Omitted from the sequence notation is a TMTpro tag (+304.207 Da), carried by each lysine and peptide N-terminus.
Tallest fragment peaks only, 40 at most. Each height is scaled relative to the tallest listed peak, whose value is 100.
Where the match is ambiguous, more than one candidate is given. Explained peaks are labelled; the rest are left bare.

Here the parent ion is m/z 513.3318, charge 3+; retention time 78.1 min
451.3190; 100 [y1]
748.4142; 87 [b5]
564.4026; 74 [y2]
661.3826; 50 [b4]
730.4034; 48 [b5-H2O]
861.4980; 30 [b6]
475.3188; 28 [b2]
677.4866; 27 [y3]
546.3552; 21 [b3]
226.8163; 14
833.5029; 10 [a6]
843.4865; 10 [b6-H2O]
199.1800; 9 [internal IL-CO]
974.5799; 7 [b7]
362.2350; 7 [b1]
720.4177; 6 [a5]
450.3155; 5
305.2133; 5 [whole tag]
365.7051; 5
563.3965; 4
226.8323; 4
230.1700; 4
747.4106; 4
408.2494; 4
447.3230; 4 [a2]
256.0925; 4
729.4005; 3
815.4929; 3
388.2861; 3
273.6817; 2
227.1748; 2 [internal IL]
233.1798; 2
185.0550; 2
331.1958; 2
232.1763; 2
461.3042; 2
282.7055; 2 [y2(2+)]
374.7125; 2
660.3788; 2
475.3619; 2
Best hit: GIAN[+0.9840]SILIK
Reliability: near certain, 99%
Other candidates: none found
Modifications: deamidation on N4 | Elemental formula: C58[13C]14H126N12[15N]4O19 | Intensity explained: 88% | Backbone bonds with an ion: 8 of 8 | Precursor neutral mass: 1536.974 Da | Stretches of unproven order: none

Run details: The peptides result from digestion with trypsin. These spectra were measured on Orbitrap Fusion Lumos.